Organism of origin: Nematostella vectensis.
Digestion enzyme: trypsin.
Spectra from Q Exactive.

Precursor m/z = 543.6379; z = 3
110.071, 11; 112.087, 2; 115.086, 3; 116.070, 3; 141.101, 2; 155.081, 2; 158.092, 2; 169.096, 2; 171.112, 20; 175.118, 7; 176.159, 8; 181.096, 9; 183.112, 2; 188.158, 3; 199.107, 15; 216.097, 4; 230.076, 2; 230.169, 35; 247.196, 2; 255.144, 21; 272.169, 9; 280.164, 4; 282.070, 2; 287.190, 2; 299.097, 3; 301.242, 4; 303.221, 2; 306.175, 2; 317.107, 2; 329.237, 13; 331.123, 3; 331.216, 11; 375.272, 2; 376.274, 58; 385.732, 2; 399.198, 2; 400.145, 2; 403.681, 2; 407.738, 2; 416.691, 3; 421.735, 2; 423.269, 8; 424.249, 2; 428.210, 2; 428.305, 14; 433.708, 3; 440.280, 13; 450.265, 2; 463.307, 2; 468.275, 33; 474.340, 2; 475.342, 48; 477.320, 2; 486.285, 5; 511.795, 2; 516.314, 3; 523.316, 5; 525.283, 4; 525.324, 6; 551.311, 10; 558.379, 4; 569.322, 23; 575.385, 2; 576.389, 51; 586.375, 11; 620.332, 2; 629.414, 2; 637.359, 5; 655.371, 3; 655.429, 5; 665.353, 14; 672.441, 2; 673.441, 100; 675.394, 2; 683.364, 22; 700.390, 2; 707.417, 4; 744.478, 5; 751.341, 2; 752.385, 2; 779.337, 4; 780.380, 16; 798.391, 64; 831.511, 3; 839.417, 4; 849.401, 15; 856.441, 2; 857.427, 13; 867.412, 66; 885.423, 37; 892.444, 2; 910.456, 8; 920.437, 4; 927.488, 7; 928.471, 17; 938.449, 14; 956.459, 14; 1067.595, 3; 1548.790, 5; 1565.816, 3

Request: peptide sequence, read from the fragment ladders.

Taking the precursor at m/z 543.6379 with its charge of 3+, we get a neutral mass of 1627.892 Da.

y series, reading in from the C-terminus, initial value water plus a proton (19.018):
y1 376.274: +357.256 = K(+229.16)
y2 475.342: +99.068 = V
y3 576.389: +101.047 = T
y4 673.441: +97.052 = P
y5 744.478: +71.037 = A
y6 831.511: +87.033 = S
Remainder from the last y ion to MH+: 797.39 = unidentified residues

b ions in order from the N-terminus, measured from a proton (1.007):
b1 331.216: +330.209 = T with the terminal +229.16
b2 468.275: +137.059 = H
b3 569.322: +101.047 = T
b4 683.364: +114.042 = N
b5 798.391: +115.027 = D
b6 885.423: +87.032 = S
b7 956.459: +71.036 = A

The matched peptide reads (+229.16)-THTNDSAPTVK(+229.16) and has a calculated mass of 1627.894 Da.

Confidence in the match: confident
Fragment matches:
673.441  y4
867.412  b6-H2O
798.391  b5
376.274  y1
576.389  y3
475.342  y2
885.423  b6
230.169  cleaved tag
468.275  b2
569.322  b3
683.364  b4
171.112  int. PT-CO
780.380  b5-H2O
199.107  int. PT
938.449  b7-H2O
956.459  b7
665.353  b4-H2O
440.280  a2
857.427  a6
110.071  imm(H)
331.216  b1
551.311  b3-H2O
181.096  int. PT-H2O
655.429  y4-H2O
744.478  y5
558.379  y3-H2O
216.097  int. TN
655.371  a4
299.097  int. NDS-H2O
831.511  y6
331.123  int. TND
141.101  int. AP-CO
303.221  a1
450.265  b2-H2O
230.076  int. ND
169.096  int. AP
317.107  int. NDS